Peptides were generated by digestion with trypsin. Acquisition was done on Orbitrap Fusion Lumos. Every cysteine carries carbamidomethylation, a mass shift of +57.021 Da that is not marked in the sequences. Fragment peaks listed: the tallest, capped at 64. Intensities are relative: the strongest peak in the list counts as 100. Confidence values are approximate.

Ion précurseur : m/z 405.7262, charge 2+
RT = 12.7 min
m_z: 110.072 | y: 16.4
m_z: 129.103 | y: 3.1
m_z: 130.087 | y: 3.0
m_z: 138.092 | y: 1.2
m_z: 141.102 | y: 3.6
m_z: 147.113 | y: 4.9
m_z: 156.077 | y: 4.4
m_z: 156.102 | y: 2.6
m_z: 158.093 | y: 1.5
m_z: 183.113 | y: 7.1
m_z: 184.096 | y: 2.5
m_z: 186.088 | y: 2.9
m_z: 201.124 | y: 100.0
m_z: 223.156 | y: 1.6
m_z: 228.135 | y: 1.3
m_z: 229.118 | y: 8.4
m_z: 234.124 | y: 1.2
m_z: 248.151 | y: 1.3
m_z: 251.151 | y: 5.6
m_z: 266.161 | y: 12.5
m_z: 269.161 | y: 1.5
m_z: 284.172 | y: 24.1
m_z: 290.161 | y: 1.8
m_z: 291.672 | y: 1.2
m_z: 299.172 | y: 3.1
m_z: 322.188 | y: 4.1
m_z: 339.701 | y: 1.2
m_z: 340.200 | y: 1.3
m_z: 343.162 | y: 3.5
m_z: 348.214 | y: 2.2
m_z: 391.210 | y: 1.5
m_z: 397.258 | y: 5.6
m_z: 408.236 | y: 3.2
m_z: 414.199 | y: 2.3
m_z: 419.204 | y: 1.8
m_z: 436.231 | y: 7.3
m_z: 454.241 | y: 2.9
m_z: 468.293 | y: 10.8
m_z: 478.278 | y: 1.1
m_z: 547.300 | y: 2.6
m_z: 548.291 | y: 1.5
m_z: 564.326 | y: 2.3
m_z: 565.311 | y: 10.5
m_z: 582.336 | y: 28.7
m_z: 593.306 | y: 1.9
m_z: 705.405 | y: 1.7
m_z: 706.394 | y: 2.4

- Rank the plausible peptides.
  DLNALHK
Reliability: confident
Could also be: none found

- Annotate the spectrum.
  110.07 imm(H), 129.10 y1-H2O, 130.09 y1-NH3, 147.11 y1, 158.09 internal NA-CO, 186.09 internal NA, 201.12 a2, 223.16 internal LH-CO, 228.14 internal LN, 229.12 b2, 251.15 internal LH, 266.16 y2-H2O, 284.17 y2, 291.67 y5^2, 299.17 internal LNA, 322.19 internal ALH, 339.70 y6-NH3^2, 343.16 b3, 348.21 y6^2, 397.26 y3, 414.20 b4, 436.23 internal NALH, 468.29 y4, 565.31 y5-NH3, 582.34 y5

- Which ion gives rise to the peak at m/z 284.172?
  At m/z 284.172 the ion is y2, which denotes the last 2 residues (HK), charge 1+.

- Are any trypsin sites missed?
  Missed cleavages: none.

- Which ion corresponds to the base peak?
  The signal at m/z 201.124 is annotated a2: the first 2 residues (DL), charge 1+, minus CO.

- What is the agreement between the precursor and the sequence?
  Theory gives m/z 405.7271; the error is then -2.1 ppm.